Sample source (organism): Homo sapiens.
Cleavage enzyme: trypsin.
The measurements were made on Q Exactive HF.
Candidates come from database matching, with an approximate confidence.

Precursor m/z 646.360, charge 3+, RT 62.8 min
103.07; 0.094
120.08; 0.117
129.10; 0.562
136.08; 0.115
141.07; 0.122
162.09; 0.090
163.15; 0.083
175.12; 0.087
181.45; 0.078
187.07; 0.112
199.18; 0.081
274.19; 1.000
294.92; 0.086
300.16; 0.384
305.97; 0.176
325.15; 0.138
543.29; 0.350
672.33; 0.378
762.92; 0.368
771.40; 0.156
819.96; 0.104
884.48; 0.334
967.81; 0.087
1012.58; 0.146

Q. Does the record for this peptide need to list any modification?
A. No, nothing to report.

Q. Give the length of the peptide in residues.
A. 18 residues long.

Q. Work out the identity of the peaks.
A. y1 = 175.12, y2 = 274.19, y5 = 543.29, y6 = 672.33, y7 = 771.40, y8 = 884.48, y9 = 1012.58, y14^2 = 762.92, b2 = 187.07, b3 = 300.16

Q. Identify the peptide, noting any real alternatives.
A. ADLLEAQALKLVEGPDVR (prob. 99%)

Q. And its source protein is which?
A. Malonyl-CoA decarboxylase, mitochondrial (MLYCD, O95822), residues 159 to 176.

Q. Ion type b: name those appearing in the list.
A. b2 and b3.

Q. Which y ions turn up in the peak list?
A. y1, y2, y5, y6, y7, y8, y9 and y14.